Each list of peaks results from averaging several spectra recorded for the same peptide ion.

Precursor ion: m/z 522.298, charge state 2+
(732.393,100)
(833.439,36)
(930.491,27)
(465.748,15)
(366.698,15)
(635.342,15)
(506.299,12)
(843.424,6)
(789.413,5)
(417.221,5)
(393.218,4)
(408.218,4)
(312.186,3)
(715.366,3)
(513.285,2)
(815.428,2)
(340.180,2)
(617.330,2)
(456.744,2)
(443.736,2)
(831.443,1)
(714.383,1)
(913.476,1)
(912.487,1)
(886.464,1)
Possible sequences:
* IPTPELFAR (confidence 99%)
Calculated mass: 1042.5811 Da | Explained intensity: 94% | Residues the ladder does not order: F7-R9
Fragment assignments: {"312.186": "b3+", "340.180": "int. PEL", "366.698": "y6++", "393.218": "y3+", "408.218": "y7-H2O++", "417.221": "y7++", "456.744": "y8-H2O++", "465.748": "y8++", "506.299": "y4+", "513.285": "p-H2O++", "617.330": "y5-H2O+", "635.342": "y5+", "714.383": "y6-H2O+", "715.366": "y6-NH3+", "732.393": "y6+", "815.428": "y7-H2O+", "833.439": "y7+", "912.487": "y8-H2O+", "913.476": "y8-H2O+ 13C", "930.491": "y8+"}

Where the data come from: Source species: Zea mays. The technique used to fragment the peptides was CID.